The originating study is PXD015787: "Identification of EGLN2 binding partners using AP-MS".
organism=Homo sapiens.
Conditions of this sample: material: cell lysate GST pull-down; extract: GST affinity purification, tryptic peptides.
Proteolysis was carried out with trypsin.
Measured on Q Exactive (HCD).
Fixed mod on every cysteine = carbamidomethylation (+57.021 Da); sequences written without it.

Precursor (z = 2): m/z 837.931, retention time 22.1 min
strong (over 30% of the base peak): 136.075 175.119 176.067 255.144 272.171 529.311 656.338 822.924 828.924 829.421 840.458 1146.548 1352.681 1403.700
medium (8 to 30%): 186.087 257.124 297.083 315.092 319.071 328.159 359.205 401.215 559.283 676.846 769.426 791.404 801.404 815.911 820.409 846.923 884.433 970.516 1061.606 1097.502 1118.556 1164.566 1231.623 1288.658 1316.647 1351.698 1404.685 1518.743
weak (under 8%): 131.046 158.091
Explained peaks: 175.12 = y1, 272.17 = y2, 359.21 = y3, 529.31 = y5, 186.09 = b2, 257.12 = b3, 328.16 = b4, 1146.55 = b11, 1316.65 = b13, 1403.70 = b14, 255.14 = y2-NH3, 1231.62 = y11-NH3, 158.09 = a2, 1118.56 = a11, 1288.66 = a13, 828.92 = precursor-H2O 2+, 829.42 = precursor-NH3 2+
Rank 1: GQAAVQQLQAEGLSPR with a sodium ion in place of a proton (+21.982 Da); the site is not settled
Posterior probability: 30%
Runners-up: none in contention
Measured neutral mass: 1673.847 Da